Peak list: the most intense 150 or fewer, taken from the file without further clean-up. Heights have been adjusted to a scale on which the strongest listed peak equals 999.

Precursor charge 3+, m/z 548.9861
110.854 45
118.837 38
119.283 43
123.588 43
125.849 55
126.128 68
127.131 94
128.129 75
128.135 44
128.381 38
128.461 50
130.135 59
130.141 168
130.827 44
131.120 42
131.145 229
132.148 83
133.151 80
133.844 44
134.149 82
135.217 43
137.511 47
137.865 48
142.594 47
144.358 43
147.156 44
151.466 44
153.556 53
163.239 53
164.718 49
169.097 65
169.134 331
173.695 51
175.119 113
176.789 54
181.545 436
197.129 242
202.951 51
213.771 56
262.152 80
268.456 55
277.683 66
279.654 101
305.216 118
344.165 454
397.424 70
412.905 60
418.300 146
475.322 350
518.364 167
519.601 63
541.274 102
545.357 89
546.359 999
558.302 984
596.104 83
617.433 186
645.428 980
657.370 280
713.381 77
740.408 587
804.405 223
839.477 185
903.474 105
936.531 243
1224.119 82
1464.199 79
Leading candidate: [TMTpro]-IGAVPVM[Oxidation]VPAQSR
Confidence: 0.99
Mods: a TMTpro tag on the N-terminus and oxidation on M7 | Chemical formula: C66[13C]7H126N18[15N]2O20S | Calculated monoisotopic mass: 1643.9354 Da | Explained intensity: 78% | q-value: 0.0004 | Source protein: Immunoglobulin superfamily member 11 (Igsf11, P0C673)
Matched peaks: 175.119 is y1 | 262.152 is y2 | 558.302 is y5 | 279.654 is y5^2 | 657.370 is y6 | 804.405 is y7 | 903.474 is y8 | 418.300 is b1 | 475.322 is b2 | 546.359 is b3 | 645.428 is b4 | 541.274 is y5-NH3 | 740.408 is y7-CH4SO | 839.477 is y8-CH4SO | 936.531 is y9-CH4SO | 518.364 is a3 | 617.433 is a4 | 169.097 is int(PA) | 169.134 is int(VP-CO) | 197.129 is int(VP) | 344.165 is int(PVM[Oxidation]) | 305.216 is tag ion | 126.128 is reporter ion | 127.131 is reporter ion | 128.129 is reporter ion | 128.135 is reporter ion | 130.135 is reporter ion | 130.141 is reporter ion | 131.145 is reporter ion | 132.148 is reporter ion | 133.151 is reporter ion | 134.149 is reporter ion

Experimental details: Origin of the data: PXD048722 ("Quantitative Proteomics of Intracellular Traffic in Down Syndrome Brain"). organism=Mus musculus. Proteolysis was carried out with trypsin. Source instrument: Orbitrap Fusion.